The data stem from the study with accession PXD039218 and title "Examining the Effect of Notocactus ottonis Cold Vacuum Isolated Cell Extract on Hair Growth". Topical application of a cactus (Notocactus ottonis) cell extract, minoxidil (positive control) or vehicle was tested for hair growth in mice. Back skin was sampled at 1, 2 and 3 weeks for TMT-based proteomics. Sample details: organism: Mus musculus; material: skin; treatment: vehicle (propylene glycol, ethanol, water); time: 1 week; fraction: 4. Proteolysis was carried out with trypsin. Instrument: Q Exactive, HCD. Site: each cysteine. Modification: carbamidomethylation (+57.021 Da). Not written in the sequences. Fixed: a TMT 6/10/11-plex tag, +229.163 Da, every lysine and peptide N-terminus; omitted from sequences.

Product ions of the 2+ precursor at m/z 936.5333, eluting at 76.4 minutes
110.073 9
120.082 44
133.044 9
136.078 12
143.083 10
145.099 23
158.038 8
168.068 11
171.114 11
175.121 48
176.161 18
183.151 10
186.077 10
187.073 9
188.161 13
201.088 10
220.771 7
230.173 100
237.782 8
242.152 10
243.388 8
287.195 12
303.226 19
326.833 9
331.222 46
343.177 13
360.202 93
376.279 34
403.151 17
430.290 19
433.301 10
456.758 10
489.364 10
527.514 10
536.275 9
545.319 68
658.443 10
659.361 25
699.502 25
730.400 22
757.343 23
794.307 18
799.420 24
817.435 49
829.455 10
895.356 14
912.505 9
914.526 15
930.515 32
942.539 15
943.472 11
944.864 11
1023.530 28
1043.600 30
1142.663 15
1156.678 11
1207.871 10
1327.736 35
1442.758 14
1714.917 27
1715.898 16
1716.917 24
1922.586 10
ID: TVDNASILLQIDNAR
Est. probability: 0.99
Could also be: none
Chemical formula: C77[13C]4H139N22[15N]O27; Precursor mass error: +11.0 ppm; Intensity explained: 54%; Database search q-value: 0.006; From protein: Keratin, type I cytoskeletal 17 (Krt17, Q9QWL7); Observed mass: 1871.052 Da; Specificity: one end was not made by the enzyme
Ion assignments: y1+ = 175.121 | tag ion = 230.173 | int. LQ = 242.152 | a1+ = 303.226 | b1+ = 331.222 | y3-NH3+ = 343.177 | y3+ = 360.202 | b2+ = 430.290 | b3+ = 545.319 | b4+ = 659.361 | b5+ = 730.400 | b6-H2O+ = 799.420 | b6+ = 817.435 | y7+ = 829.455 | b7-H2O+ = 912.505 | b7+ = 930.515 | y8+ = 942.539 | b8+ = 1043.600 | y10+ = 1142.663 | b9+ = 1156.678 | y12+ = 1327.736 | y13+ = 1442.758